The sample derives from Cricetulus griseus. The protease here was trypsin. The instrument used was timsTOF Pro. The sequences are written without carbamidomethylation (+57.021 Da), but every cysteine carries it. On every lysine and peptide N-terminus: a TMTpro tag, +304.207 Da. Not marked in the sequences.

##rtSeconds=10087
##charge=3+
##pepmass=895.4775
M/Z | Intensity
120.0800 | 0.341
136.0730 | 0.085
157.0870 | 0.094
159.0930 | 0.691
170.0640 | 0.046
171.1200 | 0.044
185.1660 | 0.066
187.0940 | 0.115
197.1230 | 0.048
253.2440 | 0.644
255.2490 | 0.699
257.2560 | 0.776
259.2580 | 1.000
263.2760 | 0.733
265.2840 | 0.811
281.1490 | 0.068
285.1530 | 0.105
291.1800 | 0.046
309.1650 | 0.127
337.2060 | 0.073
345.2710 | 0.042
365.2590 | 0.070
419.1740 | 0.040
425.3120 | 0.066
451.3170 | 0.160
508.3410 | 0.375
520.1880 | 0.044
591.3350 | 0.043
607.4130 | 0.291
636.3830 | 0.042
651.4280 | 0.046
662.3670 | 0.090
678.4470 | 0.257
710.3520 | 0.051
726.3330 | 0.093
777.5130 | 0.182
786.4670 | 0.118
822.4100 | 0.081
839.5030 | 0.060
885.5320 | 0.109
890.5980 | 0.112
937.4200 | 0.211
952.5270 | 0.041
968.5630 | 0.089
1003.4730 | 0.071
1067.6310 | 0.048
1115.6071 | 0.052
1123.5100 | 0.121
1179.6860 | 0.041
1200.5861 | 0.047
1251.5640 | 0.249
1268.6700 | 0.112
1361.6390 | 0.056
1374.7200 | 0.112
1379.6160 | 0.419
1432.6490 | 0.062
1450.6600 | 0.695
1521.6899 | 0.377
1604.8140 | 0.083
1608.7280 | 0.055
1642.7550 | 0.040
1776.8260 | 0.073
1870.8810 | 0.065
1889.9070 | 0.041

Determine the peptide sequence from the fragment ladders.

The uncharged mass of the precursor at m/z 895.4775 (3+) is 2683.411 Da.

y ladder as read from the C-terminus, with water plus a proton (19.018) as the base:
y1 451.3170: +432.2992 = K(+304.21)
y2 508.3410: +57.0240 = G
y3 607.4130: +99.0720 = V
y4 678.4470: +71.0340 = A
y5 777.5130: +99.0660 = V
y6 890.5980: +113.0850 = L/I
What remains between the final y ion and the whole peptide (MH+)? 1793.82 = a stretch that the mass alone does not identify

b series | from N-terminus | start H+ (1.007):
b 662.3670: +661.3597 = a stretch that the mass alone does not identify
b 822.4100: +160.0430 = C(+57.02)
b 937.4200: +115.0100 = D
b 1123.5100: +186.0900 = W
b 1251.5640: +128.0540 = Q
b 1379.6160: +128.0520 = Q
b 1450.6600: +71.0440 = A
b 1521.6899: +71.0299 = A
b 1608.7280: +87.0381 = S

Between the cleavages of b 1608.7280 and y 890.5980, by the precursor mass: 186.10 = a gap, perhaps W, or S + V

Putting the steps together: [661.3597]CDWQQAAS[186.10]LVAVGK. This is not a full sequence. L stands for leucine or isoleucine, which have the same mass.

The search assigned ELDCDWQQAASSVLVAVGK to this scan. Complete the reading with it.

661.3597: [TMTpro]-ELD, 661.361 by calculation
186.10: SV, 186.100 by calculation
Its calculated mass is 2683.414 Da, and the precursor gives 2683.411.

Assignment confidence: 99%
Assigned peaks:
ion	m/z
y1	451.3170
y2	508.3410
y3	607.4130
y4	678.4470
y5	777.5130
y6	890.5980
b3	662.3670
b4	822.4100
b5	937.4200
b6	1123.5100
b7	1251.5640
b8	1379.6160
b9	1450.6600
b10	1521.6899
b11	1608.7280
b9-H2O	1432.6490
b13-H2O	1776.8260
b14-H2O	1889.9070
Imm-W	159.0930